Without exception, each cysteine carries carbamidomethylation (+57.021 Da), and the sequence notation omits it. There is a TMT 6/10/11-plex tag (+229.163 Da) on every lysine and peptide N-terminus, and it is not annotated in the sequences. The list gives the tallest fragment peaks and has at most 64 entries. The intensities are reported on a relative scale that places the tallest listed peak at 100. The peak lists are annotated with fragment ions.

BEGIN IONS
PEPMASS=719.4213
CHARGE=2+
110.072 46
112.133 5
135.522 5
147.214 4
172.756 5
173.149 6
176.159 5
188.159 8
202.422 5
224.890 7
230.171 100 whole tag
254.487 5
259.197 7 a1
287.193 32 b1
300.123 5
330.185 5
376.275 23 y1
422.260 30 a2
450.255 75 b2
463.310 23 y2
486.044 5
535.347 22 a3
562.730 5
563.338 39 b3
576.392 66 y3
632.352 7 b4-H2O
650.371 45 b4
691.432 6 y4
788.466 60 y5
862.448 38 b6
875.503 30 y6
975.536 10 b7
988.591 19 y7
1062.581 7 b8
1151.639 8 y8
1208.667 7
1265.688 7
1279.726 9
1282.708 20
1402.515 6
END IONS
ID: GYLSPDLSK
Posterior probability: 99%
PTMs: only the fixed ones; Formula: C60[13C]8H110N12[15N]2O19; Error: -0.0 ppm; Bonds covered: 8 of 8; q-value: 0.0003; Measured neutral mass: 1436.828 Da; Order not shown by the fragments: none

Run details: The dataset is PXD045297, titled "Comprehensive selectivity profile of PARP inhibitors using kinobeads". The sample was obtained from Homo sapiens. Lysate mix (HEK293, K-562, placenta, HepG2) incubated with kinobeads and inhibitor dose series (30 uM start, 5-fold dilution); TMT labelled, no offline fractionation, Orbitrap LC-MS/MS. Recorded for this sample: material: lysate mix of HEK293, K-562, HepG2 cells and placenta; method: kinobeads pull-down, TMT labelled. Proteolysis: trypsin.